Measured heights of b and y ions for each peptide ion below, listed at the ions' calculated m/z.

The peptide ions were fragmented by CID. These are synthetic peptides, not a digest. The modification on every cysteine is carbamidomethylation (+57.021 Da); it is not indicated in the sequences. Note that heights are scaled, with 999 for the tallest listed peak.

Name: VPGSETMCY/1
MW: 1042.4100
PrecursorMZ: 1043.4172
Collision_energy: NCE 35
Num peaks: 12
341.182 14 b(4)
342.112 75 y(2)
470.225 145 b(5)
473.152 46 y(3)
571.272 77 b(6)
574.200 30 y(4)
702.313 351 b(7)
703.243 29 y(5)
790.275 27 y(6)
847.296 55 y(7)
862.343 356 b(8)
944.349 999 y(8)

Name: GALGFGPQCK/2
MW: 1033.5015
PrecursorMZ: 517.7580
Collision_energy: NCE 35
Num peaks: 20
147.113 5 y(1)
242.150 100 b(3)
295.142 5 y(5)++
299.171 121 b(4)
307.143 122 y(2)
368.676 49 y(6)++
397.187 75 y(7)++
435.202 17 y(3)
446.240 443 b(5)
453.729 942 y(8)++
489.247 26 y(9)++
503.261 191 b(6)
532.255 324 y(4)
589.276 999 y(5)
600.314 6 b(7)
728.373 83 b(8)
736.345 334 y(6)
793.366 616 y(7)
888.403 93 b(9)
906.450 55 y(8)

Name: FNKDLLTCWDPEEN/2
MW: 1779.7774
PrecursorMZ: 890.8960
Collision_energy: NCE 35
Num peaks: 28
262.103 14 y(2)
262.119 14 b(2)
390.214 22 b(3)
391.146 11 y(3)
488.199 719 y(4)
505.241 73 b(4)
603.226 256 y(5)
618.325 192 b(5)
647.300 9 b(10)++
731.409 612 b(6)
760.340 112 y(12)++
760.348 112 b(12)++
789.305 195 y(6)
817.362 165 y(13)++
824.869 230 b(13)++
832.456 601 b(7)
949.336 456 y(7)
992.487 197 b(8)
1050.383 638 y(8)
1163.467 221 y(9)
1178.566 414 b(9)
1276.551 111 y(10)
1293.593 999 b(10)
1390.646 10 b(11)
1391.578 40 y(11)
1519.673 125 y(12)
1519.689 125 b(12)
1648.731 11 b(13)

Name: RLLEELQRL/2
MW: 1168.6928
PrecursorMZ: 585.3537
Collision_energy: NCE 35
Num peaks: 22
256.663 9 b(4)++
270.192 77 b(2)
288.203 60 y(2)
321.184 14 b(5)++
329.698 4 y(5)++
377.727 10 b(6)++
383.277 150 b(3)
394.219 5 y(6)++
416.262 220 y(3)
441.756 20 b(7)++
450.761 7 y(7)++
507.303 117 y(8)++
512.319 756 b(4)
519.806 995 b(8)++
641.362 999 b(5)
658.388 622 y(5)
754.446 482 b(6)
787.431 166 y(6)
882.504 477 b(7)
900.515 305 y(7)
1013.599 318 y(8)
1038.605 12 b(8)

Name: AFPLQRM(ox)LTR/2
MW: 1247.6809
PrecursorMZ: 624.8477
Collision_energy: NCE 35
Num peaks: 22
175.119 67 y(1)
219.113 137 b(2)
276.167 125 y(2)
316.166 137 b(3)
357.208 32 b(6)++
389.251 153 y(3)
410.727 105 y(6)++
429.250 183 b(4)
467.269 142 y(7)++
487.268 123 b(8)++
515.795 999 y(8)++
536.286 270 y(4)
589.329 508 y(9)++
692.387 81 y(5)
713.409 305 b(6)
820.446 58 y(6)
860.445 132 b(7)
933.530 52 y(7)
973.529 128 b(8)
1030.583 135 y(8)
1074.576 742 b(9)
1177.651 10 y(9)

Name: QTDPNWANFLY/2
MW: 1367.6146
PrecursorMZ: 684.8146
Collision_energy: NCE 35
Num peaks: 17
230.114 18 b(2)
295.165 237 y(2)
345.140 60 b(3)
442.193 185 b(4)
442.234 185 y(3)
556.236 655 b(5)
556.277 655 y(4)
627.314 819 y(5)
742.315 999 b(6)
813.353 629 b(7)
813.393 629 y(6)
927.396 376 b(8)
927.436 376 y(7)
1024.489 111 y(8)
1074.464 882 b(9)
1139.516 11 y(9)
1187.548 373 b(10)

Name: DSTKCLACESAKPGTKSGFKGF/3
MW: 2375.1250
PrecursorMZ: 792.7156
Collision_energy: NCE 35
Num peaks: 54
223.108 2 y(2)
278.150 1 y(5)++
304.114 3 b(3)
351.203 44 y(3)
353.165 2 b(6)++
388.684 5 b(7)++
432.209 11 b(4)
436.237 4 y(8)++
464.748 9 y(9)++
468.699 10 b(8)++
498.271 15 y(4)
513.274 141 y(10)++
533.221 7 b(9)++
555.293 26 y(5)
577.322 77 y(11)++
592.240 50 b(5)
612.255 10 b(11)++
612.840 27 y(12)++
642.325 60 y(6)
656.356 110 y(13)++
676.303 34 b(12)++
705.324 66 b(6)
720.878 43 y(14)++
724.829 19 b(13)++
770.420 50 y(7)
776.361 87 b(7)
836.412 199 y(16)++
867.911 65 b(16)++
871.467 29 y(8)
892.954 229 y(17)++
911.427 19 b(17)++
928.489 56 y(9)
936.391 36 b(8)
939.938 22 b(18)++
972.969 743 y(18)++
1013.472 125 b(19)++
1025.542 999 y(10)
1037.016 136 y(19)++
1065.434 64 b(9)
1077.520 29 b(20)++
1087.540 53 y(20)++
1106.030 4 b(21)++
1152.466 40 b(10)
1153.636 63 y(11)
1223.503 188 b(11)
1224.674 99 y(12)
1311.706 16 y(13)
1351.598 57 b(12)
1440.748 4 y(14)
1448.651 1 b(13)
1505.672 1 b(14)
1600.779 3 y(15)
1606.720 2 b(15)
1671.816 1 y(16)

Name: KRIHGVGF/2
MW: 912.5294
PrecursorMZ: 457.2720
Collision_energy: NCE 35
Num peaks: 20
166.086 81 y(1)
223.108 235 y(2)
258.632 3 y(5)++
268.177 50 b(4)++
285.203 62 b(2)
296.688 58 b(5)++
315.174 10 y(6)++
322.176 23 y(3)
346.222 999 b(6)++
374.732 460 b(7)++
379.198 50 y(4)
393.224 23 y(7)++
398.287 53 b(3)
516.257 76 y(5)
535.346 386 b(4)
592.368 99 b(5)
629.341 57 y(6)
691.436 169 b(6)
748.458 27 b(7)
785.442 44 y(7)